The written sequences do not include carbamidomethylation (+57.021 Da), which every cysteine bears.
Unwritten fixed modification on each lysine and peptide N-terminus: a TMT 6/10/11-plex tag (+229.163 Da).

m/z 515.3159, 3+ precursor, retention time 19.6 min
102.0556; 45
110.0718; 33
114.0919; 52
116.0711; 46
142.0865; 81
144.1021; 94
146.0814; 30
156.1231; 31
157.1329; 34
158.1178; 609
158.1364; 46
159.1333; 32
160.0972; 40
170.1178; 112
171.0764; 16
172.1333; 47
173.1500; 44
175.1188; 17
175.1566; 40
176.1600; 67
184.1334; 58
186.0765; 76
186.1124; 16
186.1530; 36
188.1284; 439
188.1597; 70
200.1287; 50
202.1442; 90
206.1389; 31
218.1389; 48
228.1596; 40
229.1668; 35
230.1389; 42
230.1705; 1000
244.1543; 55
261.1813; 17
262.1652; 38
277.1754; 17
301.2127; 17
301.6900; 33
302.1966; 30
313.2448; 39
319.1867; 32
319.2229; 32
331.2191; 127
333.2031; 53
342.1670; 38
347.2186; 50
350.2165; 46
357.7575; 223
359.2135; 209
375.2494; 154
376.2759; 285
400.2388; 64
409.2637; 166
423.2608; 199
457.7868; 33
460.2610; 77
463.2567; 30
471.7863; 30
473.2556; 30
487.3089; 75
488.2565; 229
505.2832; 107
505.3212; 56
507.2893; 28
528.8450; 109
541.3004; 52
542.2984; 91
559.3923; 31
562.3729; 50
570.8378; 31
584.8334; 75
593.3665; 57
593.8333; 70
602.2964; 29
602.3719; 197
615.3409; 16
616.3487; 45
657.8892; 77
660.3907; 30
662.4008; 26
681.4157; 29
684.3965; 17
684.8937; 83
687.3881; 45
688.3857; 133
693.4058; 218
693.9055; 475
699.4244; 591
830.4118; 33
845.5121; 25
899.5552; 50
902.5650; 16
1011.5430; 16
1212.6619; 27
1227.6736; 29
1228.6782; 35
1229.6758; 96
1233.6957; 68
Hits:
* EEKPPEK 0.99
Modified residues: only the fixed ones
Calculated monoisotopic mass: 1542.9226 Da
Error: +2.1 ppm
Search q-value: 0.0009
Source protein: Protein PRRC2C (Prrc2c, Q3TLH4)
Neutral mass: 1542.926 Da
Residues whose order the peaks leave open: none
Peaks accounted for: 230.17: cleaved tag, 699.42: y4, 376.28: y1, 488.26: b2, 359.21: b1, 423.26: b3(2+), 602.37: y3, 331.22: a1, 528.85: y5(2+), 460.26: a2, 487.31: y2-H2O, 584.83: b6(2+), 593.37: y6(2+), 505.32: y2, 350.22: y4(2+), 102.06: imm(E), 301.69: y3(2+), 471.79: b4(2+), 681.42: y4-H2O, 845.51: b3

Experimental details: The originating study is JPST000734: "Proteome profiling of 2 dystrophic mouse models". Material from Mus musculus was analysed. The sample: strain: C57BL/6 background; material: tibialis anterior muscle; health: mixed: healthy and Duchenne muscular dystrophy models; time: 16 weeks of age; multiplexed genotypes: wild type, mdx, mdx52 (3 mice each); fraction: IEF fraction 65. Proteolysis was carried out with trypsin. Acquisition details: instrument Q Exactive, fragmentation HCD.